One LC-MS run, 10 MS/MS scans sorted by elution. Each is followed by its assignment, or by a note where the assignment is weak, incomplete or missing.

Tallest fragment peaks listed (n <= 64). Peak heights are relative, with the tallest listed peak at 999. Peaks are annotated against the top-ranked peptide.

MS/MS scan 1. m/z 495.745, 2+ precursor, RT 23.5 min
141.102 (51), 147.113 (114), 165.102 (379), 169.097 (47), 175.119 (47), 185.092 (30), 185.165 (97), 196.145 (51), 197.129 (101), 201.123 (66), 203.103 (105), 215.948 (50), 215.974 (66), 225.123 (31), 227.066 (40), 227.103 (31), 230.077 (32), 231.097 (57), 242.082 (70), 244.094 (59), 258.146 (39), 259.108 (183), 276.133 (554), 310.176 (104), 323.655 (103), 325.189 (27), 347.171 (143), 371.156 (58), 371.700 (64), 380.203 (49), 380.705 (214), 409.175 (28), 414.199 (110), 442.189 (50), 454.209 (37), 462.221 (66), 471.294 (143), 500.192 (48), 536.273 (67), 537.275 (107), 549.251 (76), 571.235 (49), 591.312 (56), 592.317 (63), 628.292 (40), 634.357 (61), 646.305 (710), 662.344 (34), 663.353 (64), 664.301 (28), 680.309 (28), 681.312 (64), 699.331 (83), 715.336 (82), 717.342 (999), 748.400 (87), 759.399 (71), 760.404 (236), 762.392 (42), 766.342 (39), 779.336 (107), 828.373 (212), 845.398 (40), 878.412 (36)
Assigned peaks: y1 +R 175.119; y5 591.312; y6 +A 662.344; y7 +P 759.399; y7^2 380.203; b2 +TE 231.097; a2 203.103; y7^2 13C 380.705; y5 13C 592.317; y6 13C 663.353; y7 13C 760.404
Matches: {"TEPATDLSR selected as M+1": "very low"}

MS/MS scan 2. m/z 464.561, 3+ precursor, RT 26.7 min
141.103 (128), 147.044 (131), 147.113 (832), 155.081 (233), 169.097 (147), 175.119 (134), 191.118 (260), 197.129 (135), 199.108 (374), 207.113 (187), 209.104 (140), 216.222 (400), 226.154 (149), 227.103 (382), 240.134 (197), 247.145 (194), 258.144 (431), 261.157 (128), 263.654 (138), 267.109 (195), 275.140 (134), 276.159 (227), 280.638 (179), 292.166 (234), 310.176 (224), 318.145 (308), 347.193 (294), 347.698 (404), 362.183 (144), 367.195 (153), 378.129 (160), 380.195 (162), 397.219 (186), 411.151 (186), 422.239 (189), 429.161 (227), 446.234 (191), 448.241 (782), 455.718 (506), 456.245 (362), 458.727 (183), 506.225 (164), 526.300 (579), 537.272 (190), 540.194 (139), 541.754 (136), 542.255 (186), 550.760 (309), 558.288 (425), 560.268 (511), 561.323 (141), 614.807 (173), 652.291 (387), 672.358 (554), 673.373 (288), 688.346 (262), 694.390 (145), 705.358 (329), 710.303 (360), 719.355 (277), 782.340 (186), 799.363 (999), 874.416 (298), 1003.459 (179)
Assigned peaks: y1 +K 147.113; y2 +E 276.159; y3 +A 347.193; y4 +T 448.241; y5 +L 561.323; y6 +E[Dehydrated] 672.358; y8 +SD 874.416; y9 +E 1003.459; y10^2 +P 550.760; y11^2 +K 614.807; b2 +YK 292.166; y2-18 258.144; y10-18^2 541.754; b2-17 275.140; int. PESD 429.161; int. PESDE[Dehydrated] 540.194
Matches: {"YKPESDE[Dehydrated]LTAEK": "low", "YKPES[Dehydrated]DELTAEK": "very low", "YKPESD[Dehydrated]ELTAEK": "very low", "YKPE[Dehydrated]SDELTAEK": "very low"}
The peaks do not settle the modification site.

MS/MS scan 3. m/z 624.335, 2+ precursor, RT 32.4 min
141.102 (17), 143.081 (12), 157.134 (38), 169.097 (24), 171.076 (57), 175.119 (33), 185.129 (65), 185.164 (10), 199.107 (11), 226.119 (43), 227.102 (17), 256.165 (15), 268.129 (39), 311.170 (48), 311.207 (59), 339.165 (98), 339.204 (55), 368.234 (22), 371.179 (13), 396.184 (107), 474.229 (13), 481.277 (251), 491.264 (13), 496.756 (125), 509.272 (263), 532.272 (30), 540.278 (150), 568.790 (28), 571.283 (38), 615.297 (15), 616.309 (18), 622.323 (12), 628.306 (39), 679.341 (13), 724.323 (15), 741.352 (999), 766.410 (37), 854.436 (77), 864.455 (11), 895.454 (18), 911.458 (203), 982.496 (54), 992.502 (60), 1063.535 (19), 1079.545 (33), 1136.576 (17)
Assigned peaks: y7 766.410; y8 +E 895.454; y9 +P 992.502; y9^2 496.756; y10 +A 1063.535; y10^2 532.272; b2 +AL 185.129; b3 +A 256.165; a2 157.134
Matches: {"ALAPEYAK[Carboxymethyl]AAGK": "very low"}

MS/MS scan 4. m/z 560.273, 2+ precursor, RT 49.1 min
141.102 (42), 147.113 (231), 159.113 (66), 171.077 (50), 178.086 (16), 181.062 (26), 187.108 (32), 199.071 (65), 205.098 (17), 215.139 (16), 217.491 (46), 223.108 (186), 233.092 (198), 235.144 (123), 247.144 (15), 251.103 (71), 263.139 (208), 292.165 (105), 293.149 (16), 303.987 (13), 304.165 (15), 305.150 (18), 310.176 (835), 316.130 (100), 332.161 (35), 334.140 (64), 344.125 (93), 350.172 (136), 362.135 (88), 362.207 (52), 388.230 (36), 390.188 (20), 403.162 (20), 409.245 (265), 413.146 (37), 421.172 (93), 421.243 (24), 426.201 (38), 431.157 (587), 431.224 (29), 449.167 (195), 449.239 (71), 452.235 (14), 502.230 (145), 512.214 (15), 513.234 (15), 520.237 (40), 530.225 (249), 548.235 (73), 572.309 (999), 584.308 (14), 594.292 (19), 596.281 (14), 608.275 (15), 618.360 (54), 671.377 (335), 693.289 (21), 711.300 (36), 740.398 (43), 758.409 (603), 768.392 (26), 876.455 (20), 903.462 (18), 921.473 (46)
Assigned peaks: y1 +K 147.113; y2 +Y 310.176; y3 +V 409.245; y4 +Y 572.309; y5 +V 671.377; y6 +S 758.409; y7 +Y 921.473; b2 +E[Dehydrated]S 199.071; b3 +Y 362.135; b4 +S 449.167; b5 +V 548.235; b6 +Y 711.300; y2-18 292.165; y2-17 293.149; y6-18 740.398; y7-18 903.462; y7-18^2 452.235; b2-18 181.062; b3-18 344.125; b4-18 431.157; b5-18 530.225; b6-18 693.289; a2 171.077; a3 334.140; a4 421.172; a5 520.237; int. SV-28 159.113; int. SV 187.108; int. SY-28 223.108; int. SY-18 233.092; int. VY-28 235.144; int. SY 251.103; int. VY 263.139; int. YSV-18 332.161; int. YSV 350.172; int. VYV 362.207; int. YVY 426.201; int. SVYV 449.239; int. YSVY 513.234
Matches: {"E[Dehydrated]SYSVYVYK": "low", "ES[Dehydrated]YSVYVYK": "low"}
The peaks do not settle the modification site.

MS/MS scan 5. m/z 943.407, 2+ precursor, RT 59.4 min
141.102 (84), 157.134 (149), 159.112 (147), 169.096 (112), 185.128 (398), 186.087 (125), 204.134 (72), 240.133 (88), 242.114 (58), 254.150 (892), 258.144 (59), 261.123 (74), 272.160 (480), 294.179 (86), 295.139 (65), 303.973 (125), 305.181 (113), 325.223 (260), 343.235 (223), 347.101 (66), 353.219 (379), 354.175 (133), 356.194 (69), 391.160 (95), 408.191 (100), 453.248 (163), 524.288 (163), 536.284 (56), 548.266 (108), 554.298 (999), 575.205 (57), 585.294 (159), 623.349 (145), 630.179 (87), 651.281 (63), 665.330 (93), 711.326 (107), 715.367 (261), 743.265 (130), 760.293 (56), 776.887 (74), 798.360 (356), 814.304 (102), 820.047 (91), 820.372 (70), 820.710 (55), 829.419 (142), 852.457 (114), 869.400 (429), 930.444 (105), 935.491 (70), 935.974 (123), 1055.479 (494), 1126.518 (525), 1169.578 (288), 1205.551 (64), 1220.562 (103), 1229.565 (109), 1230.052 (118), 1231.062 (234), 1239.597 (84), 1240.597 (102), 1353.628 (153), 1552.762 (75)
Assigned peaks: y2 +GK 204.134; y3 +T 305.181; y5 +DQ 548.266; y6 +Y 711.326; y7 +S 798.360; y8 +A 869.400; y9 +W 1055.479; y10 +A 1126.518; y11 +L 1239.597; y12 +N 1353.628; b3 +GQ[Deamidated]C[Carbamidomethyl] 347.101; b7 760.293; b6-17 630.179; b7-17 743.265; b8-17 814.304; y11 13C 1240.597
Matches: {"GQ[Deamidated]C[Carbamidomethyl]GENLAWASYDQTGK": "high"}

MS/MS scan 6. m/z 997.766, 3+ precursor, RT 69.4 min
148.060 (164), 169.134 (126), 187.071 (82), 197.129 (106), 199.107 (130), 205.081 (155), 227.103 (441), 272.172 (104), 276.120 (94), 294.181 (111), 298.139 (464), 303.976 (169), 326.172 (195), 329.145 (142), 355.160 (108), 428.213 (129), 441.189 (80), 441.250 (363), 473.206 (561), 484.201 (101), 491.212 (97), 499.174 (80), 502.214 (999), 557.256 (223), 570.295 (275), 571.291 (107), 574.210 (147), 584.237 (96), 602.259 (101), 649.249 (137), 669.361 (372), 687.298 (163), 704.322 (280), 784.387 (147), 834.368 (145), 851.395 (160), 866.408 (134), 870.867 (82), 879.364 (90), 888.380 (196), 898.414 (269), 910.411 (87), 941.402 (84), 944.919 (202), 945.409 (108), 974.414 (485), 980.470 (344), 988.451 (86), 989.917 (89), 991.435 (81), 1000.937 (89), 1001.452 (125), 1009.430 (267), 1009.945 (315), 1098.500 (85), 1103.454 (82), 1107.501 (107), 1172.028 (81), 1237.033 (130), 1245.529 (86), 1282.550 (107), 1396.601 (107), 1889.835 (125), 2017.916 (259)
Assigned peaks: y1 +E 148.060; y2 +G 205.081; y3 +A 276.120; y5 +PE 502.214; y6 +M[Oxidation] 649.249; y9 +PVE 974.414; y10 +E 1103.454; b7 574.210; b18^2 888.380; b19^2 +I 944.919; b22^2 +EPV 1107.501; b23^2 +E 1172.028; b24^2 +M[Oxidation] 1245.529; y2-18 187.071; y5-18 484.201; y9-64 910.411; b18-18^2 879.364; b24-17^2 1237.033; int. PEA 298.139; int. EPV 326.172; int. PEAG 355.160; int. PVEM[Oxidation] 473.206
Matches: {"TGGEGGDGPDVREEFASNIEPVEM[Oxidation]PEAGE": "high"}
Termini: one end was not made by the enzyme

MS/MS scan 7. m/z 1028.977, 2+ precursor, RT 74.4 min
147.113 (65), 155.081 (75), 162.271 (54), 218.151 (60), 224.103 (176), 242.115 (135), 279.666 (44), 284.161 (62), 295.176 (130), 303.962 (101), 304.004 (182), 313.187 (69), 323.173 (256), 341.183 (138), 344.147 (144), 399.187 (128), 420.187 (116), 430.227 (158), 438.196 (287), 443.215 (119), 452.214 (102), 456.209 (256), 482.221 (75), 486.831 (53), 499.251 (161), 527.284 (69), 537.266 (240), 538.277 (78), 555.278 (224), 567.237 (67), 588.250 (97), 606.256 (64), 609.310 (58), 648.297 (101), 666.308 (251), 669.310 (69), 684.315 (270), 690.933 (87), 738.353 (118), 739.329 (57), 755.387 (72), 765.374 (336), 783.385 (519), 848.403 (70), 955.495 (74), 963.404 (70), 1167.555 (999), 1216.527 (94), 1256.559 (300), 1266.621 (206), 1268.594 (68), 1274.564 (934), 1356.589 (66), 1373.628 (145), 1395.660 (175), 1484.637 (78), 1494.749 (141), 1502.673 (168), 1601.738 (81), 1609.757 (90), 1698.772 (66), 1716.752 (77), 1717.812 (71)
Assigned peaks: y1 +K 147.113; y2 +A 218.151; y5 +C[Carbamidomethyl]P[Oxidation]D 606.256; y8 +DLE 963.404; y11 +PDV 1274.564; y12 +V 1373.628; y13 +E 1502.673; y14 +V 1601.738; y15 +D 1716.752; b2 +GP 155.081; b3 +S 242.115; b4 +V 341.183; b5 +D 456.209; b6 +V 555.278; b7 +E 684.315; b8 +V 783.385; y5-18 588.250; y11-18 1256.559; y12-17 1356.589; y13-18 1484.637; y15-18 1698.772; b3-18 224.103; b4-18 323.173; b5-18 438.196; b6-18 537.266; b7-18 666.308; b8-18 765.374; a4 313.187; a6 527.284; int. PSV 284.161; int. DVE 344.147; int. PSVD 399.187; int. VDVE 443.215; int. PDVDLE 669.310
Matches: {"GPSVDVEVPDVDLEC[Carbamidomethyl]P[Oxidation]DAK": "moderate"}

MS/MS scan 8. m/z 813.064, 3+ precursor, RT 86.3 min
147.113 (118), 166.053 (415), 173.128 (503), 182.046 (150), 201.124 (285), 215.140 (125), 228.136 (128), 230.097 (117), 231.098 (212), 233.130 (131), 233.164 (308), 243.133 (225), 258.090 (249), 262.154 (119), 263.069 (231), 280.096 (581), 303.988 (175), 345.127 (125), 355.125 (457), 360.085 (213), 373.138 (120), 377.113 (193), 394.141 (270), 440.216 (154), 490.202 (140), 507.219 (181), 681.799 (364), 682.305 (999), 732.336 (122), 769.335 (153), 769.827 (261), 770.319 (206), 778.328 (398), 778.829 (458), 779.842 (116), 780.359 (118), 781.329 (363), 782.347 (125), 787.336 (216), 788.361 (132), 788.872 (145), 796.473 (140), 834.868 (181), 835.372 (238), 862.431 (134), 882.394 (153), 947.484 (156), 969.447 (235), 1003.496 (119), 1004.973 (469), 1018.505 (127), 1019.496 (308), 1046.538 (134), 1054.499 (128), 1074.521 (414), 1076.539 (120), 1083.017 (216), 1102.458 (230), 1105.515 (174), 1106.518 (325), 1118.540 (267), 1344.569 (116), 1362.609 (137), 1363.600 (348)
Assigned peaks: y1 +K 147.113; y8 1003.496; y13^2 788.361; y16^2 +SQF 969.447; y17^2 +A 1004.973; y18^2 +V 1054.499; y19^2 +G 1083.017; y20^2 +A 1118.540; b2 +SL 201.124; y19-17^2 1074.521; a2 173.128
Matches: {"SLAGVASQFSSFNHDVREELDK selected as M+1": "high"}

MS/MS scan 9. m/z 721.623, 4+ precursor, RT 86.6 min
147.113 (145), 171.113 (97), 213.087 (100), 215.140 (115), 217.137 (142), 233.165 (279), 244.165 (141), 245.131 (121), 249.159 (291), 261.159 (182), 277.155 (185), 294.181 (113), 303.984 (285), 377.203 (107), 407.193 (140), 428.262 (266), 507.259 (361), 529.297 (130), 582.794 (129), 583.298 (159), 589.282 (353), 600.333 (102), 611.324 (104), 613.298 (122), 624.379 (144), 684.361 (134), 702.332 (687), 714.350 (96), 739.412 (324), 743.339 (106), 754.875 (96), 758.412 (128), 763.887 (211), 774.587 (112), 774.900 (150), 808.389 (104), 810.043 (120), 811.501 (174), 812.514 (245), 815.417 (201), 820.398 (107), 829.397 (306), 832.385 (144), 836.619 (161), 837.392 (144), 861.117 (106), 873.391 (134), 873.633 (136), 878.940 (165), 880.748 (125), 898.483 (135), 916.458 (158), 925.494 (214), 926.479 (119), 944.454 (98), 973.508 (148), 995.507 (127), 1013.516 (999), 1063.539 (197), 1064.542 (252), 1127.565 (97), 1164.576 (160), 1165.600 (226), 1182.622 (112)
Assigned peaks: y1 +K 147.113; y6 702.332; y7 +I 815.417; y8 +T 916.458; y9 +P 1013.516; y9^2 507.259; b4 428.262; b6 +PV 624.379; b7 +D 739.412; b8 +W 925.494; b13^2 714.350; b14^2 +V 763.887; b15^2 +M 829.397; b16^2 +V 878.940; y9-18 995.507; y19-18^2 1063.539; b14-18^2 754.875; b15-18^2 820.398; b17-18^2 926.479; int. VA 171.113; int. TI 215.140
Matches: {"RVATPVDWKN[Deamidated]GDSVMVLPTIPEEEAK selected as M+1": "high"}

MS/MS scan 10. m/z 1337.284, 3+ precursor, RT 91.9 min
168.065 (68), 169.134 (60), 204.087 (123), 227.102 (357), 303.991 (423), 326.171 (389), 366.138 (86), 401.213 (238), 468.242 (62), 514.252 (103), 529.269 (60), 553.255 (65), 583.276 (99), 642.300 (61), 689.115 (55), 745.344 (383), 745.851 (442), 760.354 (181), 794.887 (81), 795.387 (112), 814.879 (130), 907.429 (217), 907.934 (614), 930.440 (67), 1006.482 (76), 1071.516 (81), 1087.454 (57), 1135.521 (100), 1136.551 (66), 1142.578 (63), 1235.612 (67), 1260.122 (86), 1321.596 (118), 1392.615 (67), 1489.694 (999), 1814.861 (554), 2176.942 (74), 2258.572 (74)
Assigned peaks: y3 +PER 401.213; y4 +Q 529.269; y7 +GSS 760.354; y8 +F 907.429; y9 +V 1006.482; y10 +E 1135.521; y12 +GE 1321.596; y13 +A 1392.615; y14 +P 1489.694; y14^2 745.344; y15^2 +V 794.887; y17 +PE 1814.861; y17^2 907.934; b5 514.252; b7 +GA 642.300; b11 1071.516; b6-18 553.255; b22-17 2176.942; int. EP 227.102; int. PEV 326.171; y14^2 13C 745.851; y15^2 13C 795.387
Matches: {"ETSPVGAGLMQADGSNIYTATEPEVPAGEEVFGSSQPER selected as M+2": "moderate", "ETSPVGAGLMQADGSN[Deamidated]IYTATEPEVPAGEEVFGSSQPER selected as M+1": "very low"}
The extra dalton could be deamidation or an isotope peak.

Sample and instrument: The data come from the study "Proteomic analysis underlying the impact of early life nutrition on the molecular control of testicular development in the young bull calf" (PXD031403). Biological source: Bos taurus. Sample details: material: testes parenchyma. Proteolysis: trypsin. The peptide ions were fragmented by HCD; the mass spectrometer was Q Exactive.